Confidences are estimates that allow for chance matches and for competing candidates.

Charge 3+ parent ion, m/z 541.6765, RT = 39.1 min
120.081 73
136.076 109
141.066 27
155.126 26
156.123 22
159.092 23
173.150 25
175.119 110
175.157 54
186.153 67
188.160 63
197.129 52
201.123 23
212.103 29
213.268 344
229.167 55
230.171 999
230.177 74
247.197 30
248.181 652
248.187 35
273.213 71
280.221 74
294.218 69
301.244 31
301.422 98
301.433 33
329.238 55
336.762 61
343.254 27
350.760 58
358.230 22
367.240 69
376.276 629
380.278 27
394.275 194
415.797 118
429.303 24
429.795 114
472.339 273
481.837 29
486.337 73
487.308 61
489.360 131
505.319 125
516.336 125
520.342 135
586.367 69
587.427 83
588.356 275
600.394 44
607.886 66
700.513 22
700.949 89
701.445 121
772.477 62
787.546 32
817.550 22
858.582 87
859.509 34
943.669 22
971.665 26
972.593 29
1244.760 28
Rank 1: (tmt)-K(tmt)LSAIM(ox)EK(tmt), probability 0.99
Modifications: a TMT 6/10/11-plex tag on the N-terminus, a TMT 6/10/11-plex tag on K1, oxidation on M6 and a TMT 6/10/11-plex tag on K8
Calculated mass: 1622.0045 Da
Bond coverage: 7 of 7
Protein: Adenylate kinase isoenzyme 1 (Ak1, Q9R0Y5)
Residues: 56-63
Protein's organism: Mus musculus
Residues the ladder does not order: none
Fragment annotation:
120.081 73 ?
136.076 109 ?
141.066 27 ?
155.126 26 ?
156.123 22 ?
159.092 23 ?
173.150 25 ?
175.119 110 ?
175.157 54 ?
186.153 67 ?
188.160 63 ?
197.129 52 ?
201.123 23 ?
212.103 29 ?
213.268 344 ?
229.167 55 ?
230.171 999 tag ion
230.177 74 ?
247.197 30 ?
248.181 652 ?
248.187 35 ?
273.213 71 ?
280.221 74 ?
294.218 69 b1²⁺
301.244 31 ?
301.422 98 ?
301.433 33 ?
329.238 55 ?
336.762 61 ?
343.254 27 ?
350.760 58 b2²⁺
358.230 22 ?
367.240 69 ?
376.276 629 y1
380.278 27 ?
394.275 194 b3²⁺
415.797 118 ?
429.303 24 ?
429.795 114 b4²⁺
472.339 273 ?
481.837 29 ?
486.337 73 b5²⁺
487.308 61 y2-H2O
489.360 131 ?
505.319 125 y2
516.336 125 ?
520.342 135 precursor-CH4SO³⁺
586.367 69 ?
587.427 83 b1
588.356 275 y3-CH4SO
600.394 44 ?
607.886 66 ?
700.513 22 b2
700.949 89 ?
701.445 121 y4-CH4SO
772.477 62 y5-CH4SO
787.546 32 b3
817.550 22 ?
858.582 87 b4
859.509 34 y6-CH4SO
943.669 22 a5
971.665 26 b5
972.593 29 y7-CH4SO
1244.760 28 ?

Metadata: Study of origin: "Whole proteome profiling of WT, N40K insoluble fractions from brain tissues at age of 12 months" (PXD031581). The sample was obtained from Mus musculus. The sample: run type: fraction series; material: hippocampus; time: 12 months of age; extract: RIPA-insoluble fraction (8 M urea, 2% SDS); tmt mix: wild type and N40K transgenic; fraction: 33. The enzyme used for digestion was trypsin. Acquisition details: instrument Q Exactive HF, fragmentation HCD.